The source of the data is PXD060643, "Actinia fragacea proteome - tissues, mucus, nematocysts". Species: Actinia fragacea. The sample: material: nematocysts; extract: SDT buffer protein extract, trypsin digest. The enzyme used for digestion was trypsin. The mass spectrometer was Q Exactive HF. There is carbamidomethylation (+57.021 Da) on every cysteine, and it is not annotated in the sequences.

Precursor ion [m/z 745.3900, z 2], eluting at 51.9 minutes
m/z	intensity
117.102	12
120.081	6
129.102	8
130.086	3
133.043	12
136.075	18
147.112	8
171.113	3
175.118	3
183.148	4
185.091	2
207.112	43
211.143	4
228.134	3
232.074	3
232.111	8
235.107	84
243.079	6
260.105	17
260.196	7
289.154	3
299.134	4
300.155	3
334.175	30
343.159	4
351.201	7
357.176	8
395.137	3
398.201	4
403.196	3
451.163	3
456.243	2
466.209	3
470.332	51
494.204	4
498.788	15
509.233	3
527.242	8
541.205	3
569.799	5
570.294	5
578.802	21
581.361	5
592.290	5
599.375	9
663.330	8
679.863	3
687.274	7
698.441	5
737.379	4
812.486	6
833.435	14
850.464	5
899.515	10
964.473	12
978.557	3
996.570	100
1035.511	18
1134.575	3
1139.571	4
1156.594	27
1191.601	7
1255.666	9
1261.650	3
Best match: AYVCPSNVEPLLK
Reliability: almost certain
Could also be: none
Modifications: only the fixed ones
Molecular formula: C67H108N16O20S
Backbone bonds with an ion: 10 of 12
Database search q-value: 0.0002
Protein match: Nicotinate phosphoribosyltransferase (LOC116290418, A0A6P8HA28)
Order taken from the database: A1-Y2, P10-L11
Identified fragments:
y1-H2O 129.102
y1-NH3 130.086
imm C(cam) 133.043
imm Y 136.075
y1 147.112
internal-PL-CO 183.148
internal-PS 185.091
a2 207.112
internal-PL 211.143
internal-VC-CO 232.111
b2 235.107
internal-VC 260.105
y2 260.196
internal-PSN 299.134
b3 334.175
internal-NVE 343.159
internal-PSNV 398.201
a4 466.209
y4 470.332
b4 494.204
y9^2 498.788
internal-PSNVE 527.242
y10-H2O^2 569.799
y10-NH3^2 570.294
y10^2 578.802
y5-H2O 581.361
y5 599.375
y6 698.441
y7 812.486
y8 899.515
y9-H2O 978.557
y9 996.570
y10-NH3 1139.571
y10 1156.594
y11 1255.666